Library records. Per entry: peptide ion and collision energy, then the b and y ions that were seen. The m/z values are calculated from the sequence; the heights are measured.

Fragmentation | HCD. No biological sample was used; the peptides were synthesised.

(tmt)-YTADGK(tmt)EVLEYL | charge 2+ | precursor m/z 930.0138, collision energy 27
```text
1) 295.165   30 = y2
2) 393.234   140 = b1
3) 494.281   60 = b2
4) 547.816   40 = b6(2+)
5) 565.318   40 = b3
6) 612.337   160 = b7(2+)
7) 661.871   310 = b8(2+)
8) 680.345   490 = b4
9) 718.414   390 = b9(2+)
10) 782.935   999 = b10(2+)
11) 864.466   639 = b11(2+)
12) 1179.682   200 = y8
13) 1223.667   10 = b7
14) 1294.709   20 = y9
15) 1365.746   20 = y10
16) 1466.794   30 = y11
```

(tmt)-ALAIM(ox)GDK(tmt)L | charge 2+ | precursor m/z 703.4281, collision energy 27
```text
1) 301.207   300 = b1
2) 414.291   330 = b2
3) 485.328   380 = b3
4) 489.360   999 = y2
5) 598.413   310 = b4
6) 637.881   300 = b8(2+)
7) 661.408   210 = y4
8) 745.448   120 = b5
9) 808.444   180 = y5
10) 917.496   450 = b7
11) 921.528   160 = y6
12) 992.565   160 = y7
13) 1105.649   90 = y8
```

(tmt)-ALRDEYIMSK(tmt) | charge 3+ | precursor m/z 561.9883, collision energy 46
```text
1) 285.700   145 = b3(2+)
2) 301.207   526 = b1
3) 343.213   592 = b4(2+)
4) 376.276   999 = y1
5) 407.735   513 = b5(2+)
6) 414.291   381 = b2
7) 463.308   894 = y2
8) 489.266   447 = b6(2+)
9) 545.808   145 = b7(2+)
10) 570.393   53 = b3
11) 594.348   789 = y3
12) 611.329   66 = b8(2+)
13) 685.419   105 = b4
14) 707.432   223 = y4
15) 814.462   250 = b5
16) 870.496   131 = y5
17) 977.525   197 = b6
18) 1090.609   53 = b7
```

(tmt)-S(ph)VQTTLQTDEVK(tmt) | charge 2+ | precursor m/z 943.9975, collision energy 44
```text
1) 376.276   999 = y1
2) 397.169   270 = b1
3) 475.344   370 = y2
4) 604.387   340 = y3
5) 624.296   60 = b3
6) 719.414   110 = y4
7) 820.461   120 = y5
8) 948.520   40 = y6
9) 1061.604   30 = y7
```

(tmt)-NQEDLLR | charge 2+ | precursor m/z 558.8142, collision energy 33
```text
1) 175.119   749 = y1
2) 401.287   999 = y3
3) 516.314   125 = y4
4) 601.314   125 = b3
5) 716.341   999 = b4
6) 829.425   375 = b5
7) 942.509   250 = b6
```

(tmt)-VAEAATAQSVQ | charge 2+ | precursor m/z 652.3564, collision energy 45
```text
1) 147.076   729 = y1
2) 246.145   80 = y2
3) 329.239   350 = b1
4) 400.276   240 = b2
5) 529.318   849 = b3
6) 600.355   999 = b4
7) 671.393   819 = b5
8) 772.440   450 = b6
9) 843.477   130 = b7
10) 971.536   40 = b8
```

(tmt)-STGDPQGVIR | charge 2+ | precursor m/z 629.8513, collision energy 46
```text
1) 175.119   380 = y1
2) 288.203   60 = y2
3) 317.202   110 = b1
4) 387.271   20 = y3
5) 418.250   50 = b2
6) 444.293   50 = y4
7) 475.271   100 = b3
8) 572.352   10 = y5
9) 590.298   879 = b4
10) 669.404   999 = y6
11) 687.351   40 = b5
12) 815.410   50 = b6
13) 872.431   90 = b7
```

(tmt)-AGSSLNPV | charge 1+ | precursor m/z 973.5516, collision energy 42
```text
1) 215.139   200 = y2
2) 301.207   390 = b1
3) 358.229   330 = b2
4) 445.261   729 = b3
5) 532.293   999 = b4
6) 645.377   170 = b5
7) 759.420   210 = b6
8) 856.473   10 = b7
```

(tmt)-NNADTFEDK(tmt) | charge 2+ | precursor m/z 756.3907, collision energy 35
```text
1) 344.213   330 = b1
2) 376.276   999 = y1
3) 458.256   260 = b2
4) 491.303   240 = y2
5) 529.293   160 = b3
6) 620.345   150 = y3
7) 644.320   699 = b4
8) 745.368   140 = b5
9) 767.414   120 = y4
10) 868.461   320 = y5
11) 892.436   80 = b6
12) 983.488   100 = y6
13) 1021.479   90 = b7
14) 1054.525   80 = y7
15) 1136.506   220 = b8
16) 1168.568   70 = y8
```

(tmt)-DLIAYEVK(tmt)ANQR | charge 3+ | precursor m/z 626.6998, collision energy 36
```text
1) 175.119   758 = y1
2) 303.178   403 = y2
3) 345.197   806 = b1
4) 423.261   129 = y5(2+)
5) 458.281   628 = b2
6) 472.796   806 = y6(2+)
7) 488.258   145 = y4
8) 537.317   113 = y7(2+)
9) 571.365   758 = b3
10) 618.849   242 = y8(2+)
11) 642.402   999 = b4
12) 654.367   516 = y9(2+)
13) 695.921   774 = b8(2+)
14) 710.909   322 = y10(2+)
15) 731.440   419 = b9(2+)
16) 767.451   919 = y11(2+)
17) 788.461   387 = b10(2+)
18) 805.466   370 = b5
19) 845.515   177 = y5
20) 852.490   758 = b11(2+)
21) 934.508   548 = b6
22) 944.584   129 = y6
23) 1033.577   193 = b7
24) 1073.626   145 = y7
25) 1236.690   193 = y8
26) 1307.727   242 = y9
```

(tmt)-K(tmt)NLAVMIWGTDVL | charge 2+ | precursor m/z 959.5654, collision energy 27
```text
1) 231.170   30 = y2
2) 447.245   10 = y4
3) 504.266   20 = y5
4) 558.354   280 = b6(2+)
5) 587.428   30 = b1
6) 614.896   579 = b7(2+)
7) 690.346   150 = y6
8) 707.936   290 = b8(2+)
9) 736.447   220 = b9(2+)
10) 786.970   160 = b10(2+)
11) 803.430   30 = y7
12) 814.555   20 = b3
13) 844.484   999 = b11(2+)
14) 885.592   50 = b4
15) 894.018   569 = b12(2+)
16) 934.470   10 = y8
17) 984.661   130 = b5
18) 1115.701   120 = b6
19) 1228.785   220 = b7
20) 1414.865   50 = b8
21) 1471.886   10 = b9
```

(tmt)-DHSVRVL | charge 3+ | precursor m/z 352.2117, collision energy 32
```text
1) 132.102   57 = y1
2) 231.170   38 = y2
3) 241.632   320 = b2(2+)
4) 285.148   113 = b3(2+)
5) 345.197   999 = b1
6) 355.719   38 = y6(2+)
7) 387.271   245 = y3
8) 412.732   113 = b5(2+)
9) 462.267   19 = b6(2+)
10) 482.256   170 = b2
11) 486.340   358 = y4
12) 573.372   659 = y5
```

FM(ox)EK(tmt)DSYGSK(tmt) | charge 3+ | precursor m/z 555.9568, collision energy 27
```text
1) 295.111   110 = b2
2) 376.276   120 = y1
3) 391.209   170 = b4(2+)
4) 424.154   30 = b3
5) 448.723   250 = b5(2+)
6) 463.308   210 = y2
7) 492.239   250 = b6(2+)
8) 520.329   999 = y3
9) 573.771   130 = b7(2+)
10) 621.858   140 = y7(2+)
11) 683.393   420 = y4
12) 686.380   609 = y8(2+)
13) 759.897   30 = y9(2+)
14) 770.425   170 = y5
15) 885.452   90 = y6
```